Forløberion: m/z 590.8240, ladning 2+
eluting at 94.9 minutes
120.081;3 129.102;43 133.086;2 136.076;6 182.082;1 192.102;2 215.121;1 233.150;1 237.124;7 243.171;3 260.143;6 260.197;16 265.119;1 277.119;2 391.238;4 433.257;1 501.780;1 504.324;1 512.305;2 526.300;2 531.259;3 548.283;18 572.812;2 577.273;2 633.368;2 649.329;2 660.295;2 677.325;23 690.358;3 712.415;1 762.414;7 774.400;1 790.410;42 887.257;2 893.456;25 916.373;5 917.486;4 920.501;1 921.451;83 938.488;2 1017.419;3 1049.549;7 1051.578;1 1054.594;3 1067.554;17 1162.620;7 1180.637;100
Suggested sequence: RYLDELMKL
Probability correct: 99%
Formula: C53H89N13O15S
Theoretical neutral mass: 1179.6322 Da
Precursor mass error: +1.1 ppm
Share of listed intensity explained: 74%
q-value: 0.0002
Protein match: Ras GTPase-activating-like protein IQGAP1 (IQGAP1, P46940)
Location: 496-504
Species: Homo sapiens
Peak identities:
1180.637: precursor
921.451: b7
790.410: b6
893.456: a7
677.325: b5
548.283: b4
260.197: y2
1049.549: b8
762.414: a6
260.143: internal MK
136.076: imm. Y
391.238: y3
531.259: b4-NH3
243.171: y2-NH3
649.329: a5
660.295: b5-NH3
633.368: y5
504.324: y4
433.257: b3

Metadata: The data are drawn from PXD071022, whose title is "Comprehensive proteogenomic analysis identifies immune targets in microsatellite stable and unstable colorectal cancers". Sample source (organism): Homo sapiens. Sample conditions: material: primary tumor tissue (large intestine); clinical group: colorectal adenocarcinoma; extract: HLA class I peptides (W6/32 immunoprecipitation). The spectra come from peptides that were not subjected to protease digestion. The mass spectrometer was Orbitrap Ascend.